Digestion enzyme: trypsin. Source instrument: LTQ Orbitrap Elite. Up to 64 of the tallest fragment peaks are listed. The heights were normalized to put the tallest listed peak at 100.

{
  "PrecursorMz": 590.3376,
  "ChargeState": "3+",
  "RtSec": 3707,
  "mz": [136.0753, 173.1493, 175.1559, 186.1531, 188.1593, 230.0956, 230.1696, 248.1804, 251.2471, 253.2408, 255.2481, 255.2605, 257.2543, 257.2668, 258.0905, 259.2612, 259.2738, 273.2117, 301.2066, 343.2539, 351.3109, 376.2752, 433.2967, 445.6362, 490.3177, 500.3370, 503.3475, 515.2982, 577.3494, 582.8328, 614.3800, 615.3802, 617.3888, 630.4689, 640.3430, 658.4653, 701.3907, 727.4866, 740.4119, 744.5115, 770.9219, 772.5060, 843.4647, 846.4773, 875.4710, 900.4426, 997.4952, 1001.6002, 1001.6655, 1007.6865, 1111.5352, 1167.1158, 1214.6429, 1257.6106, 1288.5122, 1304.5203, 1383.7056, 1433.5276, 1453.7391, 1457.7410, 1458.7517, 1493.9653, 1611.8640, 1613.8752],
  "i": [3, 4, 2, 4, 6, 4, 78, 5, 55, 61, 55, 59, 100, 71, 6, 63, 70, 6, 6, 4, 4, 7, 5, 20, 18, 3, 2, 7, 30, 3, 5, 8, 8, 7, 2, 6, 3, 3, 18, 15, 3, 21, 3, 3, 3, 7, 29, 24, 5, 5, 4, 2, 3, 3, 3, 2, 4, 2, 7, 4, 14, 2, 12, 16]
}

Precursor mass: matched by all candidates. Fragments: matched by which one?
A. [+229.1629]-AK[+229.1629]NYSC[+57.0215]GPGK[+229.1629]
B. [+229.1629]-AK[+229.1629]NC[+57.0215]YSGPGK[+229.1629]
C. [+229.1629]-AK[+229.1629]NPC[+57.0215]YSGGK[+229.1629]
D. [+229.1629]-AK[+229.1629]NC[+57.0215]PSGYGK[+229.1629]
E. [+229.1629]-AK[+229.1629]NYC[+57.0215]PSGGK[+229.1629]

It is C, [+229.1629]-AK[+229.1629]NPC[+57.0215]YSGGK[+229.1629]. Ion matches (b and y): 7 for A, 7 for B, 13 for C, 9 for D and 10 for E.

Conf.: fairly high, 90%
Peaks accounted for: 376.2752 is y1, 433.2967 is y2, 490.3177 is y3, 577.3494 is y4, 740.4119 is y5, 900.4426 is y6, 997.4952 is y7, 1111.5352 is y8, 301.2066 is b1, 658.4653 is b2, 772.5060 is b3, 515.2982 is b5++, 640.3430 is b7++, 273.2117 is a1, 630.4689 is a2, 744.5115 is a3, 136.0753 is immonium Y, 230.1696 is cleaved tag